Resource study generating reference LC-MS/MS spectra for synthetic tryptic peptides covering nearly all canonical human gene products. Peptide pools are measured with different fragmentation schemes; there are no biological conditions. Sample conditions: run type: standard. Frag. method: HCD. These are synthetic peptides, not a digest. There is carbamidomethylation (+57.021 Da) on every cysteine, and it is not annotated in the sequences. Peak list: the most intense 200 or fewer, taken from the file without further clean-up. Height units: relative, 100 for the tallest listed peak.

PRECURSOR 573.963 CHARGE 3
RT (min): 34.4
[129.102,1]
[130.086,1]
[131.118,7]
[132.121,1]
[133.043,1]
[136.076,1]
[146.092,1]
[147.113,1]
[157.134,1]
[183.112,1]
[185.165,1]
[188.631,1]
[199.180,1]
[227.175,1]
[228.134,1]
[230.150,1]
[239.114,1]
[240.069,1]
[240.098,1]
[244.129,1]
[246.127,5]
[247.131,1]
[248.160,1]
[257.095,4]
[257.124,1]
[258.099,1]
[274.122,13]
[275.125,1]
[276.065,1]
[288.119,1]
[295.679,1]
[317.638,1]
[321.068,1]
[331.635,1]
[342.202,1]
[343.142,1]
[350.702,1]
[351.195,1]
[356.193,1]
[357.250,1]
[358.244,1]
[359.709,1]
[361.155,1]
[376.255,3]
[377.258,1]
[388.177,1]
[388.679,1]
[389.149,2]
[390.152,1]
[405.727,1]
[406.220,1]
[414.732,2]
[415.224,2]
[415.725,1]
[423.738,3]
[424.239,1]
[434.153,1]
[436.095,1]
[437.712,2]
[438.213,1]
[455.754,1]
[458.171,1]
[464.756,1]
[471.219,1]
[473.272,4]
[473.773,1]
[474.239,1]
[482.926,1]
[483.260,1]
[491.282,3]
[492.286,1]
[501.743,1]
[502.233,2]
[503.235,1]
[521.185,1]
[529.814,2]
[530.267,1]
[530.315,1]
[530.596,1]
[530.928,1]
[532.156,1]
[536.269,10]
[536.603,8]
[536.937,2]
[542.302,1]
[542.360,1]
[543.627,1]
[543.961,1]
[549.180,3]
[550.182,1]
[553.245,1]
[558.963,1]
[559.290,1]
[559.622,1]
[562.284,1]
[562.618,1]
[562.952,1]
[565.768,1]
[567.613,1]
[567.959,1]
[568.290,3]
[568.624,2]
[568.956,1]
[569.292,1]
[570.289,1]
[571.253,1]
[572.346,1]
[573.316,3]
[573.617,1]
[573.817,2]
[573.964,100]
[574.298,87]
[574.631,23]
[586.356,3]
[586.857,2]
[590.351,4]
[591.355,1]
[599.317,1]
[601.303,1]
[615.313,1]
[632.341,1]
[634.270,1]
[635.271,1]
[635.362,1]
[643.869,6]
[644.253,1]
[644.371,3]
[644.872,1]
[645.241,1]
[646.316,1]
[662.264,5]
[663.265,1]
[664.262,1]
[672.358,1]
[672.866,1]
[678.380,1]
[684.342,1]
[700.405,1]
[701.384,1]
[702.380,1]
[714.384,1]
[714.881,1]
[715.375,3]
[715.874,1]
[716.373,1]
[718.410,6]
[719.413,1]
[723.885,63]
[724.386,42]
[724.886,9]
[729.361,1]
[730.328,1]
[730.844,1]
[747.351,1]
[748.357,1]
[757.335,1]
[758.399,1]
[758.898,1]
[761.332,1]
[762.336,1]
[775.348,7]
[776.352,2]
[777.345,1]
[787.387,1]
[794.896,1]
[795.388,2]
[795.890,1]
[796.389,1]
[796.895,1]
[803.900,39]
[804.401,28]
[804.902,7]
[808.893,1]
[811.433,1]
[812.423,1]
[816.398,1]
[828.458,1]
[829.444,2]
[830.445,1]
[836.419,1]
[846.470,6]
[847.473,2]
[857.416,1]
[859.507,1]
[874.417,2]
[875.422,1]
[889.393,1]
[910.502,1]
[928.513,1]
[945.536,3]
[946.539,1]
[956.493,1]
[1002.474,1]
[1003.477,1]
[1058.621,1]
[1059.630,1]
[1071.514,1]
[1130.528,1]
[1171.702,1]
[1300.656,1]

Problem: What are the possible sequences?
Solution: LCCDLLVQQVDKTK
ID confidence: near certain, 99%

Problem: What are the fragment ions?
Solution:
129.102 y1-H2O
130.086 y1-NH3
133.043 imm(C(cam))
147.113 y1
188.631 y3^2+
199.180 int. LL-CO
227.175 int. LL
228.134 int. VQ
230.150 y2-H2O
244.129 int. DK
246.127 a2
247.131 a2 M+1
248.160 y2
257.124 int. QQ
274.122 b2
275.125 b2 M+1
276.065 int. CD
295.679 y5^2+
321.068 int. CC
342.202 int. DLL
350.702 y6-H2O^2+
351.195 y6-NH3^2+
356.193 int. VQQ
358.244 y3-H2O
359.709 y6^2+
376.255 y3
377.258 y3 M+1
389.149 int. CDL
390.152 int. CDL M+1
414.732 y7-H2O^2+
415.224 y7-NH3^2+
415.725 y7-NH3^2+ M+1
423.738 y7^2+
424.239 y7^2+ M+1
434.153 b3
436.095 int. CCD
464.756 y8-NH3^2+
471.219 int. QQVD
473.272 y8^2+
473.773 y8^2+ M+1
482.926 y12^3+
483.260 y12^3+ M+1
491.282 y4
492.286 y4 M+1
502.233 int. CDLL
503.235 int. CDLL M+1
521.185 a4
529.814 y9^2+
530.315 y9^2+ M+1
536.269 y13^3+
536.603 y13^3+ M+1
536.937 y13^3+ M+2
549.180 b4
550.182 b4 M+1
567.959 precursor-H2O^3+
568.290 precursor-NH3^3+
568.624 precursor-NH3^3+ M+1
568.956 precursor-NH3^3+ M+2
569.292 precursor-NH3^3+ M+3
572.346 y5-H2O
573.964 precursor^3+
574.298 precursor^3+ M+1
574.631 precursor^3+ M+2
586.356 y10^2+
586.857 y10^2+ M+1
590.351 y5
591.355 y5 M+1
634.270 a5
635.271 a5 M+1
635.362 y11-NH3^2+
643.869 y11^2+
644.253 b5-H2O
644.371 y11^2+ M+1
644.872 y11^2+ M+2
662.264 b5
663.265 b5 M+1
700.405 y6-H2O
701.384 y6-NH3
714.881 y12-H2O^2+
715.375 y12-NH3^2+
715.874 y12-NH3^2+ M+1
716.373 y12-NH3^2+ M+2
718.410 y6
719.413 y6 M+1
723.885 y12^2+
724.386 y12^2+ M+1
724.886 y12^2+ M+2
747.351 a6
748.357 a6 M+1
757.335 b6-H2O
775.348 b6
776.352 b6 M+1
787.387 b13^2+
794.896 y13-H2O^2+
795.388 y13-NH3^2+
795.890 y13-NH3^2+ M+1
796.389 y13-NH3^2+ M+2
796.895 y13-NH3^2+ M+3
803.900 y13^2+
804.401 y13^2+ M+1
804.902 y13^2+ M+2
828.458 y7-H2O
829.444 y7-NH3
830.445 y7-NH3 M+1
846.470 y7
847.473 y7 M+1
874.417 b7
875.422 b7 M+1
928.513 y8-NH3
945.536 y8
946.539 y8 M+1
1002.474 b8
1003.477 b8 M+1
1058.621 y9
1059.630 y9 M+1
1130.528 b9
1171.702 y10